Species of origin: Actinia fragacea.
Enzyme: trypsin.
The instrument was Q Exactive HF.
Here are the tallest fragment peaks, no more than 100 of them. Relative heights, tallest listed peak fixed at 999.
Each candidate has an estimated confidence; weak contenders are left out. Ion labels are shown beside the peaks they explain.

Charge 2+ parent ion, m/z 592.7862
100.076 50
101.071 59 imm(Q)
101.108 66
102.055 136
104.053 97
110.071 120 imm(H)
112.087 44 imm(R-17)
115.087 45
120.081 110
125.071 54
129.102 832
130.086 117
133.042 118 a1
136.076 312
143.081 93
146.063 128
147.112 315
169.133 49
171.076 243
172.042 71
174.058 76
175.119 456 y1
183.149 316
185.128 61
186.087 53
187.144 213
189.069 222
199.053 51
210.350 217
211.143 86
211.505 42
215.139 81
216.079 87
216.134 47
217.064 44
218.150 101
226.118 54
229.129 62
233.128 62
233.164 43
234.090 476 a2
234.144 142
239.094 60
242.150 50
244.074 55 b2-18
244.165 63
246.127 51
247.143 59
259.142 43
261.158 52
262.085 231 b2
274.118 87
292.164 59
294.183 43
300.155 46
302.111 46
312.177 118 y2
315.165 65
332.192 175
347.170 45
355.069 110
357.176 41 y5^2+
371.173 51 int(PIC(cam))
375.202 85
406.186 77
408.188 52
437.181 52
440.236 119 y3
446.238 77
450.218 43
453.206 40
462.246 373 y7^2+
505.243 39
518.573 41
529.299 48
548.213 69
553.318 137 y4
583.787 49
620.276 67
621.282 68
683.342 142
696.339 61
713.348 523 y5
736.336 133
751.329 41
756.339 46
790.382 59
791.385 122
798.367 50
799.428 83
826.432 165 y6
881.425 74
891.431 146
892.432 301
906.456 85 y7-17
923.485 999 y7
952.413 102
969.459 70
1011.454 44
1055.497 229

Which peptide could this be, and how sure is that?
C(cam)TPIC(cam)LQHR, high, 99%

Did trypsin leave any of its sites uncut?
No site was missed.

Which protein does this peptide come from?
Formin-like protein 5 isoform X1 (LOC116293470, A0A6P8HNY8, Actinia tenebrosa), residues 312 to 320.

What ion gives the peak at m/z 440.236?
At m/z 440.236 the ion is y3, which denotes the last 3 residues (QHR), charge 1+.